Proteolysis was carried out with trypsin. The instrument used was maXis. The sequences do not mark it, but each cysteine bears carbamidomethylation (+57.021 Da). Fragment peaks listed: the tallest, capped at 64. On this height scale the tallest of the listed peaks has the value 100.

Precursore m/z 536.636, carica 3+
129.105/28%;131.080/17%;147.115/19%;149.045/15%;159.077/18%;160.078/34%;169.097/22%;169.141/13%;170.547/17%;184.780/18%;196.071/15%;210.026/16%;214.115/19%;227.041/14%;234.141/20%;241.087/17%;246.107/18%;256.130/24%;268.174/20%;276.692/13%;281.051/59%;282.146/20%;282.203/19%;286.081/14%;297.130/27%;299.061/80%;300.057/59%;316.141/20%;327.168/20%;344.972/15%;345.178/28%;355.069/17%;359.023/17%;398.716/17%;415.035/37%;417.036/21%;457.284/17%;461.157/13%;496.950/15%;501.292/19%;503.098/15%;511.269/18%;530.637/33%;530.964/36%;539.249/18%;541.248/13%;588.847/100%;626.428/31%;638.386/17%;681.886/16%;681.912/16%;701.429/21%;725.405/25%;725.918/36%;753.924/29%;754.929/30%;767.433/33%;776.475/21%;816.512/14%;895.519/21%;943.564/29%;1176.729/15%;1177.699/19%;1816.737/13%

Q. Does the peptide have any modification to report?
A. No modifications to list.

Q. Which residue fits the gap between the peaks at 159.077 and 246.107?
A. The gap equals 87.030 and corresponds to serine (S), which has a residue mass of 87.032.

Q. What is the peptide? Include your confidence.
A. TGSSVPAIKKYIESK
Conf.: 0.99
Also possible: none close

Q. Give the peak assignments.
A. 147.115 (y1); 234.141 (y2); 767.433 (y6); 895.519 (y7); 588.847 (y10 2+); 638.386 (y11 2+); 681.912 (y12 2+); 725.405 (y13 2+); 753.924 (y14 2+); 159.077 (b2); 246.107 (b3); 345.178 (y3-H2O); 131.080 (a2); 530.637 (precursor-H2O 3+); 530.964 (precursor-NH3 3+); 701.429 (internal PAIKKY)